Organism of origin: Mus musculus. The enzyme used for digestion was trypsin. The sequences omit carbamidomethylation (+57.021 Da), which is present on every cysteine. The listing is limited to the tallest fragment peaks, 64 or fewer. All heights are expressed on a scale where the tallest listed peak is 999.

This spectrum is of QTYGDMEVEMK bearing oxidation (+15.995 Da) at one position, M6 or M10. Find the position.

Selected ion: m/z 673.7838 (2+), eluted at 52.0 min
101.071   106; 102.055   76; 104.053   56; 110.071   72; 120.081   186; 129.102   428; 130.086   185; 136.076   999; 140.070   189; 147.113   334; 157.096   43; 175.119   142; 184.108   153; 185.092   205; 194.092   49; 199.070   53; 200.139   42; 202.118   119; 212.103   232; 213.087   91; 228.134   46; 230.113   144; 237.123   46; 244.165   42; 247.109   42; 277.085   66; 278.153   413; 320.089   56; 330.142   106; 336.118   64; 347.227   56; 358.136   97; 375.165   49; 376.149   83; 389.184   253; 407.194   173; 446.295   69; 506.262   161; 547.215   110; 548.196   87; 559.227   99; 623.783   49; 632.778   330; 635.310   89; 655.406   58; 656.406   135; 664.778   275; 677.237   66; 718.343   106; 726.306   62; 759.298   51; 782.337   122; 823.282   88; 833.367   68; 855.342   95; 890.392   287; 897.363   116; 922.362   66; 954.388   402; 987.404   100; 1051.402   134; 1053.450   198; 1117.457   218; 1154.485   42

QTYGDM(+15.99)EVEMK, with M6 as the site. Judged by y2 at 278.153, y3 at 407.194 and y4 at 506.262, the fit is to M6 and not to M10.

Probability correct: 99%
Peaks accounted for:
101.071	a1
102.055	E immonium
104.053	M immonium
129.102	y1-H2O
130.086	y1-NH3
136.076	Y immonium
147.113	y1
202.118	a2
212.103	b2-H2O
213.087	b2-NH3
230.113	b2
277.085	int. M(+15.99)E
278.153	y2
320.089	int. GDM(+15.99)
336.118	int. YGD
375.165	b3-H2O
376.149	b3-NH3
389.184	y3-H2O
407.194	y3
506.262	y4
547.215	b5-H2O
548.196	b5-NH3
559.227	y9++
635.310	y5
664.778	precursor-H2O++
718.343	y6-CH4SO
782.337	y6
823.282	b7-H2O
833.367	y7-CH4SO
890.392	y8-CH4SO
897.363	y7
922.362	b8-H2O
954.388	y8
1051.402	b9-H2O
1053.450	y9-CH4SO
1117.457	y9